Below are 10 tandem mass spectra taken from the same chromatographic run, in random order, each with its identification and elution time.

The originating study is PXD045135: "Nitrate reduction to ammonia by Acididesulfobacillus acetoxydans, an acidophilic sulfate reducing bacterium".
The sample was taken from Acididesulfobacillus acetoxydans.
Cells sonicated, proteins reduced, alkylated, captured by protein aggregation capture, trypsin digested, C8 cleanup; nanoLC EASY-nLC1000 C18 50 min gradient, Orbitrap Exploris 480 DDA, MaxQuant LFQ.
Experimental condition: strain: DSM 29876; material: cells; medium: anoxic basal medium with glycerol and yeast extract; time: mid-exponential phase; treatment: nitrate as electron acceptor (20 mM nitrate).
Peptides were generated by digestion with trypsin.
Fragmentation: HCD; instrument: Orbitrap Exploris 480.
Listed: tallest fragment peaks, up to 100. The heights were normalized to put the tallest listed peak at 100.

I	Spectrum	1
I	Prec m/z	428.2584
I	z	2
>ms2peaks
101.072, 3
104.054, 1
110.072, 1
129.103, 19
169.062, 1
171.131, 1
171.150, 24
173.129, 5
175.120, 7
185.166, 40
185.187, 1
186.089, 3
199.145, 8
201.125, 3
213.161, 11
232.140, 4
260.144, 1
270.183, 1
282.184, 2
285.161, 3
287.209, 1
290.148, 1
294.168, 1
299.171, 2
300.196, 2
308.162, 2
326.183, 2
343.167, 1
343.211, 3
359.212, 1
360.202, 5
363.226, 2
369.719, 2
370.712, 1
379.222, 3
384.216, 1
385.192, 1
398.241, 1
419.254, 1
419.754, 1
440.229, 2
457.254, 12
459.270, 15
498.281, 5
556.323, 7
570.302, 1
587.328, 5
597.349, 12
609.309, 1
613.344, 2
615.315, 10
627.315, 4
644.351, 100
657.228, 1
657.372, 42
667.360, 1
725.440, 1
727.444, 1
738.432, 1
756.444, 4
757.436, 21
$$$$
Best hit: VVTVNPAR
Estimated probability: 99%
Fragment annotation: y6 = 657.372; a2 = 171.150; y4 = 457.254; b2 = 199.145; y1 = 175.120; y5 = 556.323; y7 = 756.444; y3 = 343.211; y3-17 = 326.183; b3 = 300.196; b3-18 = 282.184; y7-18^2+ = 369.719; y4-17 = 440.229; p-18^2+ 13C = 419.754; p-18^2+ = 419.254; y7-18 = 738.432
Retention time: 8.0 min

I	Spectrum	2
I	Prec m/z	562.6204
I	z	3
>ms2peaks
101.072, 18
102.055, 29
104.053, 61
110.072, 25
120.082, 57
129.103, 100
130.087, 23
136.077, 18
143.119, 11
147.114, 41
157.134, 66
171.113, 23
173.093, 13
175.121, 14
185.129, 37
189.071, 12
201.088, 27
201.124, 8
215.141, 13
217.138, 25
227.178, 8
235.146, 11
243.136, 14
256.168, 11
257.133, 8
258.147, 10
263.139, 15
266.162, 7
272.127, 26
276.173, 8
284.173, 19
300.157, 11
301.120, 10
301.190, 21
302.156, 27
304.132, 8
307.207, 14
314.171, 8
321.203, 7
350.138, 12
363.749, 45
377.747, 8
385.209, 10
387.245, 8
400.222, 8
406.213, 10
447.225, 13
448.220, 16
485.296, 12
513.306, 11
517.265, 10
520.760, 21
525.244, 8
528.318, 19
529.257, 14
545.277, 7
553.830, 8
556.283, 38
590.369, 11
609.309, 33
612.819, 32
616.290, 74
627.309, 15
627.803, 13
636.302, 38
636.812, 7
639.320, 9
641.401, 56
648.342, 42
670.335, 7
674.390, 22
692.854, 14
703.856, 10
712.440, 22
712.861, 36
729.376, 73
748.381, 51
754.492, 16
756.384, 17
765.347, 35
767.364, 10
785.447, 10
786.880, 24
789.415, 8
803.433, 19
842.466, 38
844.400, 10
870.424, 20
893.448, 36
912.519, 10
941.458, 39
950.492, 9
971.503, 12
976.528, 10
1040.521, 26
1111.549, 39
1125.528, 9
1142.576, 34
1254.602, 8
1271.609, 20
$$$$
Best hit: IGMIEGNELISNMHK
Estimated probability: 99%
Fragment annotation: y1-18 = 129.103; y5 = 616.290; y6 = 729.376; immonium M = 104.053; y1 = 147.114; y11^2+ = 636.302; y7 = 842.466; y10 = 1142.576; immonium E = 102.055; b3 = 302.156; immonium H = 110.072; y14^2+ = 786.880; b2 = 171.113; y1-17 = 130.087; b12 = 1271.609; y2 = 284.173; y11-18^2+ = 627.309; y12^2+ = 692.854; y4 = 529.257; y11-17^2+ = 627.803; y8 = 971.503; a2 = 143.119; int(IEG) = 300.157; b8 = 844.400; y10-17 = 1125.528; b12-17 = 1254.602; y2-18 = 266.162
Looks chimeric with: ALANFPAYMK, charge 2, m/z 563.30; its peaks: b2 = 185.129; b3 = 256.168; y5 = 609.309; y6 = 756.384; y7 = 870.424; y8 = 941.458
Retention time: 25.9 min

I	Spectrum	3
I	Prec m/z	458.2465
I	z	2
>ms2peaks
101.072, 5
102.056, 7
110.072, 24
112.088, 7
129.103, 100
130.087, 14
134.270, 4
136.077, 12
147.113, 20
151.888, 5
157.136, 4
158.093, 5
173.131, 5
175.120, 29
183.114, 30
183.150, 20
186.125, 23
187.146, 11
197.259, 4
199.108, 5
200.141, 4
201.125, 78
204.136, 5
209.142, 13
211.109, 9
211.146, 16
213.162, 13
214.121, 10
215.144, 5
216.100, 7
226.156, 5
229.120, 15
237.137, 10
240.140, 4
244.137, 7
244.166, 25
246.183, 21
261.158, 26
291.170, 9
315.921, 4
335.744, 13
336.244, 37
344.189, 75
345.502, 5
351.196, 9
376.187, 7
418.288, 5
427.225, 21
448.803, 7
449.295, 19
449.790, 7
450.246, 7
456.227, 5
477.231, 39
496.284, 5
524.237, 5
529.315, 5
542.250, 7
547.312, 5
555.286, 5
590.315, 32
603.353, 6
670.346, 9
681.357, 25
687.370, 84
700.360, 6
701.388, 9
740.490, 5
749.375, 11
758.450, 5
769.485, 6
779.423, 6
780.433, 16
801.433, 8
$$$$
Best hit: EVPLTDNK
Estimated probability: 99%
Fragment annotation: y1-18 = 129.103; y6 = 687.370; a2 = 201.125; y6^2+ = 344.189; y4 = 477.231; y5 = 590.315; y2 = 261.158; y1 = 147.113; b2 = 229.120; y1-17 = 130.087; b2-18 = 211.109; y6-17 = 670.346; a1 = 102.056; y3 = 376.187
Retention time: 8.5 min

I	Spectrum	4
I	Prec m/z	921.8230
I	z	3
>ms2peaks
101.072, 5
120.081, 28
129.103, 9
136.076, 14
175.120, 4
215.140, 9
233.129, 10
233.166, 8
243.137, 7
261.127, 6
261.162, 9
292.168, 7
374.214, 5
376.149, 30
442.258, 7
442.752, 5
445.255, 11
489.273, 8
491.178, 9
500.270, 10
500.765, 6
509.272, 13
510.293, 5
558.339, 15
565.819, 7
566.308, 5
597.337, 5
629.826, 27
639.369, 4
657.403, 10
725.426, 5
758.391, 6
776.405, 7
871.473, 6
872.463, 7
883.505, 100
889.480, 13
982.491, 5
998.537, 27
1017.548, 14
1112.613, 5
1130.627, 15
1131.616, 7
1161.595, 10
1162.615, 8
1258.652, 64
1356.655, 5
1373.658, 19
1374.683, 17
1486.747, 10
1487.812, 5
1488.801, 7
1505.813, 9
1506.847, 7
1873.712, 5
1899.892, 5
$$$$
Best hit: ELYKNQLQLFLDPYDPEVLAQAR
Estimated probability: 99%
Fragment annotation: y8 = 883.505; y11 = 1258.652; immonium F = 120.081; y11^2+ = 629.826; y9 = 998.537; y12 = 1373.658; b9 = 1130.627; y5 = 558.339; immonium Y = 136.076; b8 = 1017.548; b7 = 889.480; b8^2+ = 509.272; y4 = 445.255; y10 = 1161.595; y13 = 1486.747; b8-18^2+ = 500.270; y6 = 657.403; int(PY-28) = 233.129; b12 = 1505.813; int(LF) = 261.162; a2 = 215.140; int(DPYD) = 491.178; int(LFLD) = 489.273; int(LF-28) = 233.166; b9^2+ = 565.819; b7-17 = 872.463; b6 = 776.405; y8^2+ = 442.258; b2 = 243.137; int(YK) = 292.168; b12-17 = 1488.801; int(PY) = 261.127; b6-18 = 758.391; b8-17^2+ = 500.765; b7-18 = 871.473; b9-18 = 1112.613; b12-18 = 1487.812; immonium Q = 101.072; int(PEVLA) = 510.293; y3 = 374.214; y12-17 = 1356.655; y1 = 175.120
Retention time: 42.4 min

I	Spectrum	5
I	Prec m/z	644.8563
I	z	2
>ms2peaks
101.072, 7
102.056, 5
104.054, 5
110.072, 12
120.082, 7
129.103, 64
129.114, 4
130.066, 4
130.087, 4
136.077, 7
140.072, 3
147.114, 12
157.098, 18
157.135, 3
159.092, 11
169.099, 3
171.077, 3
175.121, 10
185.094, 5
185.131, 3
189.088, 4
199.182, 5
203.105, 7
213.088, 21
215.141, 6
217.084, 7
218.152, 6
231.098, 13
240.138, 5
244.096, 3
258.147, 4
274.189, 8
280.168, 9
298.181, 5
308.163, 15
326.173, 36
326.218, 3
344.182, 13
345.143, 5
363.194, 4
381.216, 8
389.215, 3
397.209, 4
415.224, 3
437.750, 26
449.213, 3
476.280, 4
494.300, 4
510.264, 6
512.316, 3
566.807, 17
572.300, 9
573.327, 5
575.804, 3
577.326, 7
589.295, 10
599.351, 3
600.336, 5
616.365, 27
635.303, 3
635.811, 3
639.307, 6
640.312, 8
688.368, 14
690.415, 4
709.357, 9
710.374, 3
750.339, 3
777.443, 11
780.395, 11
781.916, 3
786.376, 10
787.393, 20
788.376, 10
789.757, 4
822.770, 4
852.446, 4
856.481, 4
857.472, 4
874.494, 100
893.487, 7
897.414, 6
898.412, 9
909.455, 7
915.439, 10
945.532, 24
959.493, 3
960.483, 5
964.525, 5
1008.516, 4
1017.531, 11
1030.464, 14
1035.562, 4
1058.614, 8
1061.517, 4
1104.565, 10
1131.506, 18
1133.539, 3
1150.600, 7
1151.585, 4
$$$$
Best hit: ETLAPSLTLSEK
Estimated probability: 99%
Fragment annotation: y8 = 874.494; y1-18 = 129.103; b3-18 = 326.173; y8^2+ = 437.750; y9 = 945.532; b2-18 = 213.088; b3 = 344.182; b2 = 231.098; y1 = 147.114; y7 = 777.443; int(PSL-18) = 280.168; y10 = 1058.614; y5 = 577.326; a2 = 203.105; int(PSL) = 298.181; a1 = 102.056; y1-17 = 130.087; b4-18 = 397.209; y6 = 690.415; y8-18 = 856.481; y4 = 476.280; y3 = 363.194; y2-18 = 258.147; y8-17 = 857.472; b4 = 415.224; y7^2+ = 389.215
Retention time: 23.1 min

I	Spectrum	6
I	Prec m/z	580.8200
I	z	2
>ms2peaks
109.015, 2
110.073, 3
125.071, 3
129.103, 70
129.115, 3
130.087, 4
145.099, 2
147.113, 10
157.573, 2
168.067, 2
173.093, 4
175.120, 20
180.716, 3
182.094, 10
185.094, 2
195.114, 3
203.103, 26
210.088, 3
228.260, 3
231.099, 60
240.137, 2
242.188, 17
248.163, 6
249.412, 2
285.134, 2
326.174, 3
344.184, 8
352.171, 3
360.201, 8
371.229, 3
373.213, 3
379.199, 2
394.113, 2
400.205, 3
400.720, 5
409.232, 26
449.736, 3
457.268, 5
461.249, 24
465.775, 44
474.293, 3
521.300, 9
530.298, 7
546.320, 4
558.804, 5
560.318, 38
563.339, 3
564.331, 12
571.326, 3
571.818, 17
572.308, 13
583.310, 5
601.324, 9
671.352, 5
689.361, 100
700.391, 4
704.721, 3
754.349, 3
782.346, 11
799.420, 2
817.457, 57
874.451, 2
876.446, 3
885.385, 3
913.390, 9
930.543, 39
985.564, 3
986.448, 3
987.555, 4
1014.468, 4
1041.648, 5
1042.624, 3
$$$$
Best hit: TELKEVTGQR
Estimated probability: 99%
Fragment annotation: y6 = 689.361; b2 = 231.099; y7 = 817.457; y8^2+ = 465.775; y8 = 930.543; y5 = 560.318; y7^2+ = 409.232; a2 = 203.103; y4 = 461.249; y1 = 175.120; int(LK) = 242.188; p-18^2+ = 571.818; p-17^2+ = 572.308; b5 = 601.324; y3 = 360.201; b3 = 344.184; y9^2+ = 530.298; y6-18 = 671.352; b5-18 = 583.310; y7-17^2+ = 400.720; b6 = 700.391; immonium R = 129.115; int(ELK) = 371.229; b3-18 = 326.174
Retention time: 8.2 min

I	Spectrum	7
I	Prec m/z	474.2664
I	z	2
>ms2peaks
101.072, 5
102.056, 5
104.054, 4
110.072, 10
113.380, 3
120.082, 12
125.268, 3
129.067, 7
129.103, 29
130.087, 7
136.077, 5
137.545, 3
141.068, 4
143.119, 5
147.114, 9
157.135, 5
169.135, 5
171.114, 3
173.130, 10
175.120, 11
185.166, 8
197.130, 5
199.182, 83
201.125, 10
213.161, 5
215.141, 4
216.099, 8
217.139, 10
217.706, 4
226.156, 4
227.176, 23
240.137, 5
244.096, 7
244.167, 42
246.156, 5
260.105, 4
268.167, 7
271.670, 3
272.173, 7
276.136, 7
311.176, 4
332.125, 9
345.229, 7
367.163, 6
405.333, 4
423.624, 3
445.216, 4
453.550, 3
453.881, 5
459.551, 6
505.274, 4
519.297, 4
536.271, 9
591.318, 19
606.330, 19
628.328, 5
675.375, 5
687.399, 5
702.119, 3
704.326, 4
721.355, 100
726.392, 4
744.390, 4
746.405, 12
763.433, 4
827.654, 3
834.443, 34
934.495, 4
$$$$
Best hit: LLDSFQPK
Estimated probability: 99%
Fragment annotation: y6 = 721.355; a2 = 199.182; y2 = 244.167; y7 = 834.443; y1-18 = 129.103; b2 = 227.176; y5 = 606.330; immonium F = 120.082; y1 = 147.114; y1-17 = 130.087; int(FQ) = 276.136; immonium Q = 101.072; y4 = 519.297; y6-17 = 704.326; y2-18 = 226.156
Retention time: 19.5 min

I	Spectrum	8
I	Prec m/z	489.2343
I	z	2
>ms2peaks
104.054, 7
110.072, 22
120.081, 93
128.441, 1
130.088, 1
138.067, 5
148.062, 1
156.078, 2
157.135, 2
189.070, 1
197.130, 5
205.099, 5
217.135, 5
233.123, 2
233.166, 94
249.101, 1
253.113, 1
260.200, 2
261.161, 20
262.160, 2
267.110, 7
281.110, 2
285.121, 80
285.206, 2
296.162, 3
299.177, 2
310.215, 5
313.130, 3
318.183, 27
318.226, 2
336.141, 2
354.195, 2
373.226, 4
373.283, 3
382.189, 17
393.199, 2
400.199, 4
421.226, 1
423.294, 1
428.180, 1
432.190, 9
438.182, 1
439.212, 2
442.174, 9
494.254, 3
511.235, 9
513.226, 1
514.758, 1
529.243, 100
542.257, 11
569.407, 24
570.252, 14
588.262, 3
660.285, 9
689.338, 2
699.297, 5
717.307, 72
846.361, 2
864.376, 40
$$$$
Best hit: LFGMPFHE
Estimated probability: 99%
Fragment annotation: y4 = 529.243; a2 = 233.166; immonium F = 120.081; y2 = 285.121; y6 = 717.307; y7 = 864.376; b3 = 318.183; immonium H = 110.072; b2 = 261.161; int(PFH) = 382.189; y3 = 432.190; y4-18 = 511.235; y5 = 660.285; immonium M = 104.054; y2-18 = 267.110; int(FG) = 205.099; y6-18 = 699.297; int(FGM) = 336.141; y7-18 = 846.361; y1 = 148.062; int(GM) = 189.070
Retention time: 32.4 min

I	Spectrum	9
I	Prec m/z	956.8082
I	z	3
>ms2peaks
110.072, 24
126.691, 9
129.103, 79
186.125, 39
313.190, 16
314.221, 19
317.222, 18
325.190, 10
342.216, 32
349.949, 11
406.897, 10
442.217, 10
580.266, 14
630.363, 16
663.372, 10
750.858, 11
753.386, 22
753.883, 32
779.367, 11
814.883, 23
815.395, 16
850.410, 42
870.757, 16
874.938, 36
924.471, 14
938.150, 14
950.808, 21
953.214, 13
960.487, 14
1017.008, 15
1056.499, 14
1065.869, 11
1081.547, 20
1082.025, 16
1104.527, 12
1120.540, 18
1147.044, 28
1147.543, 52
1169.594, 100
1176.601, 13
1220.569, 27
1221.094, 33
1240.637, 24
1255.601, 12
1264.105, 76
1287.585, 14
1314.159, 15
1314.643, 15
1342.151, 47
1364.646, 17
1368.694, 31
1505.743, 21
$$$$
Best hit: GKGVSFMENAVGWHGAAPNAEQGQQGLK
Estimated probability: 99%
Fragment annotation: y11 = 1169.594; y1-18 = 129.103; y24^2+ = 1264.105; y22^2+ 13C = 1147.543; y26^2+ = 1342.151; b17^2+ = 850.410; b2 = 186.125; y17^2+ = 874.938; y15^2+ 13C = 753.883; b4 = 342.216; y14 = 1368.694; y22^2+ = 1147.044; y23^2+ = 1220.569; immonium H = 110.072; y12 = 1240.637; b16^2+ = 814.883; y15^2+ = 753.386; y15 = 1505.743; p-18^3+ = 950.808; y21^2+ = 1081.547; a4 = 314.221; b11 = 1120.540; y3 = 317.222; y6 = 630.363; y20^2+ = 1017.008; y18^2+ = 924.471; y24-17^2+ = 1255.601; b14^2+ = 750.858; b15^2+ = 779.367; b4-17 = 325.190
Retention time: 24.4 min

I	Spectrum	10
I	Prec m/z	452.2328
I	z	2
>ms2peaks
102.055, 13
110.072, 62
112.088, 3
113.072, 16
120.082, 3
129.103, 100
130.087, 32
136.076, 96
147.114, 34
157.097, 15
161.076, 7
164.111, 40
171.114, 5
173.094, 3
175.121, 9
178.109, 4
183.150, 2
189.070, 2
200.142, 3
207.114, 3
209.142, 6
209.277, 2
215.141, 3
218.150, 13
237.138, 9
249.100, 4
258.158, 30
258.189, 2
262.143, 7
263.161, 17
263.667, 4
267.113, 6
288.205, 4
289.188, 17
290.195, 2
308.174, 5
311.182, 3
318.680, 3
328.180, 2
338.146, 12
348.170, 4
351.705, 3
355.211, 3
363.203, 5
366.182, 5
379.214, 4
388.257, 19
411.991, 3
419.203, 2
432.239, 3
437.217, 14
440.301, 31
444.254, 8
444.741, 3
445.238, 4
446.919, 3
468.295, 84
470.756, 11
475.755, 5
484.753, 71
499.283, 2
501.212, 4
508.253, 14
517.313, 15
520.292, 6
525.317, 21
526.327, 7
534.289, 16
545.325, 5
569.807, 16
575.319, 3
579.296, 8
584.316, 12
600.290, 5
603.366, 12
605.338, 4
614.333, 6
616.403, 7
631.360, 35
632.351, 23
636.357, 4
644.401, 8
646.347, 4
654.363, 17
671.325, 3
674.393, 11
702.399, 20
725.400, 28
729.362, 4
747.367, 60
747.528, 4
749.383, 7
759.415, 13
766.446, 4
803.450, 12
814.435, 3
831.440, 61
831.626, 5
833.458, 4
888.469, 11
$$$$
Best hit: GVDDQTLR
Estimated probability: 85%
Fragment annotation: a2 = 129.103; y6 = 747.367; b2 = 157.097; y4 = 517.313; y1 = 175.121; y5-18 = 614.333; y6-18 = 729.362; y2 = 288.205; immonium R-17 = 112.088
Looks chimeric with: RTPLYAEHVAAK, charge 3, m/z 452.59; its peaks: y1 = 147.114; y2 = 218.150; b2 = 258.158; y3 = 289.188; b3 = 355.211; y4 = 388.257; b4 = 468.295; y5 = 525.317; b5 = 631.360; y6 = 654.363; b6 = 702.399; y7 = 725.400; b7 = 831.440; y8 = 888.469
Retention time: 8.6 min